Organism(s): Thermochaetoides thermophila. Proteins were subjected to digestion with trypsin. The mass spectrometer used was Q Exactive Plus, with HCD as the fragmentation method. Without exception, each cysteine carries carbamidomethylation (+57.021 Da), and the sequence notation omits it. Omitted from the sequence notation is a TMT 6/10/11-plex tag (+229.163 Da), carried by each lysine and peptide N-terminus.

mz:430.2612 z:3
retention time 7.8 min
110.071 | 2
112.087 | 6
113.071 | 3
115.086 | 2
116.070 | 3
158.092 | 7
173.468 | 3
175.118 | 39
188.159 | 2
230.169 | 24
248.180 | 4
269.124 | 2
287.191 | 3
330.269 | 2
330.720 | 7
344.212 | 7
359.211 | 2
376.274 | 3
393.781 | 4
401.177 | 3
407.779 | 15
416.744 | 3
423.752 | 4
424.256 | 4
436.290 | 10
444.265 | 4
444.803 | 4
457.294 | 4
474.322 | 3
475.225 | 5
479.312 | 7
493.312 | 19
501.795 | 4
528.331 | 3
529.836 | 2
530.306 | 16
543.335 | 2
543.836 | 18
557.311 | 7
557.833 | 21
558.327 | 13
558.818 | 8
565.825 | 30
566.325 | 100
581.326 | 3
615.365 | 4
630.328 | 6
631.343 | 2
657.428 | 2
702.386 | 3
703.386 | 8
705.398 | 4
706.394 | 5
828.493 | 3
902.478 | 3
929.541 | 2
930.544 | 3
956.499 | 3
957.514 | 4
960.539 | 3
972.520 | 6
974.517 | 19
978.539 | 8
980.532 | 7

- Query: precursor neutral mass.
  Neutral mass: 1287.762 Da; formula: (m/z − 1.00728) × 3.

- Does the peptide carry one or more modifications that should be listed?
  No, none.

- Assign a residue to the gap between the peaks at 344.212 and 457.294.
  The spacing comes out at 113.082. That corresponds to leucine or isoleucine (L/I), residue mass 113.084.

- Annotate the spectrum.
    175.118 y1
  475.225 y4
  416.744 y5²⁺
  501.795 y7²⁺
  287.191 b1
  344.212 b2
  457.294 b3
  407.779 b4²⁺
  436.290 b5²⁺
  493.312 b6²⁺
  557.833 b7²⁺
  158.092 y1-NH3
  401.177 y3-NH3
  424.256 precursor-H2O³⁺
  112.087 imm R-NH3
  230.169 cleaved tag

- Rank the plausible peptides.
  GGLKGNER
Confidence in the match: 99%
Alternative assignments: n/a

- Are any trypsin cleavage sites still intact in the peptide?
  Yes: after K4 (1 in all).

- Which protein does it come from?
  Trehalose synthase-like protein (CTHT_0019540, G0S338, Chaetomium thermophilum), residues 972 to 979.

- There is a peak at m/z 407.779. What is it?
  m/z 407.779 is identified as b4²⁺, representing the first 4 residues (GGLK), charge 2+.

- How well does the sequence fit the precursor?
  Referenced to the computed m/z of 430.2628, the error is -3.6 ppm.